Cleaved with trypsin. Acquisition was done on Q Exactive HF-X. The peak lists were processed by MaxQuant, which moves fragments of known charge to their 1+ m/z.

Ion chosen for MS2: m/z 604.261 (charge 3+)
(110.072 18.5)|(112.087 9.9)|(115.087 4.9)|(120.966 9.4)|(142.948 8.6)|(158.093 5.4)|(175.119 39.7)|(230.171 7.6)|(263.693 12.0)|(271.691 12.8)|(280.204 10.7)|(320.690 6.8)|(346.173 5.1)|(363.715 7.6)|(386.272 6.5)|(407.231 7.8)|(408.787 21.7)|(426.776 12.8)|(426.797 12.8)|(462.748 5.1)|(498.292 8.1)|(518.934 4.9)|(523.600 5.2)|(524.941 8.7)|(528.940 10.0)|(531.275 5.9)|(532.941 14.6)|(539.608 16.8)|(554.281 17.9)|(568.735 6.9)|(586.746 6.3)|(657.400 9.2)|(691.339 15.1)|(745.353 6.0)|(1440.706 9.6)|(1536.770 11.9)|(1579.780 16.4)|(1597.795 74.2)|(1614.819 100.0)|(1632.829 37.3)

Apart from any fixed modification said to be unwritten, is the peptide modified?
Yes, as follows: a TMT 6/10/11-plex tag on the N-terminus, phosphorylation on S4 and phosphorylation on S5.

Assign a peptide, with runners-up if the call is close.
(+229.16)-RRDS(+79.97)S(+79.97)EHGAGGHR
P(correct): 0.99
Could also be: none in contention

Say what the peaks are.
{"175.119": "y(1)", "554.281": "y(6)", "691.339": "y(7)", "346.173": "y(7)++", "386.272": "b(1)", "271.691": "b(2)++", "657.400": "b(3)", "158.093": "y(1)-NH3", "320.690": "b(3)-NH3++", "363.715": "b(4)-H3PO4++", "110.072": "imm H", "112.087": "imm R-NH3", "230.171": "whole tag"}

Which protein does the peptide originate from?
Segment polarity protein dishevelled homolog DVL-2 (DVL2, O14641), residues 166 to 178.

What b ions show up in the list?
b1, b2 and b3.